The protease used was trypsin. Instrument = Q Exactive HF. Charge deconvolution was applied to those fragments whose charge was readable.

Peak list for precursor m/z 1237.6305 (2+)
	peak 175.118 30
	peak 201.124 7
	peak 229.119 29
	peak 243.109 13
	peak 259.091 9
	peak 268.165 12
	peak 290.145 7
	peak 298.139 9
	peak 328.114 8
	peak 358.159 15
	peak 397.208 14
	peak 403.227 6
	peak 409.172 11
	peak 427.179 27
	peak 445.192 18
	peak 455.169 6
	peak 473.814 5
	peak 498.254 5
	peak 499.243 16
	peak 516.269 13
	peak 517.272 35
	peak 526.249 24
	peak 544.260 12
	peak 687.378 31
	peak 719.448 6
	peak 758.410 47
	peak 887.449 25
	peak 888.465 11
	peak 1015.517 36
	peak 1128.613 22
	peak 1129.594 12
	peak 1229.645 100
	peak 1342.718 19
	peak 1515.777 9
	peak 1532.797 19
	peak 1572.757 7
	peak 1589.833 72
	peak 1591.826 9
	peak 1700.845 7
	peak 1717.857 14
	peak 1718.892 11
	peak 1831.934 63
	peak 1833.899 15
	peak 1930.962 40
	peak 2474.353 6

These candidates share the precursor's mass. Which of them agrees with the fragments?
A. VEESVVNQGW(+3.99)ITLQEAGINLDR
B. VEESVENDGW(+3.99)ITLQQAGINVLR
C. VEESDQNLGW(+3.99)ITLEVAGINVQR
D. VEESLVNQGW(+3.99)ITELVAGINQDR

A, namely VEESVVNQGW(+3.99)ITLQEAGINLDR. Matching the b and y ions to the spectrum gives 20 for A, 7 for B, 6 for C and 6 for D.

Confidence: 0.90
Ions assigned:
1229.65  y11
1589.83  y14
1831.93  y16
758.41  y7
1930.96  y17
1015.52  y9
517.27  y4
687.38  y6
175.12  y1
229.12  b2
427.18  b4-H2O
887.45  y8
526.25  b5-H2O
1128.61  y10
1342.72  y12
1532.80  y13
445.19  b4
358.16  b3
1717.86  y15
243.11  int(NQ)
544.26  b5
259.09  int(EE)
1515.78  y13-NH3
1700.85  y15-NH3
290.15  y2
201.12  a2
403.23  y3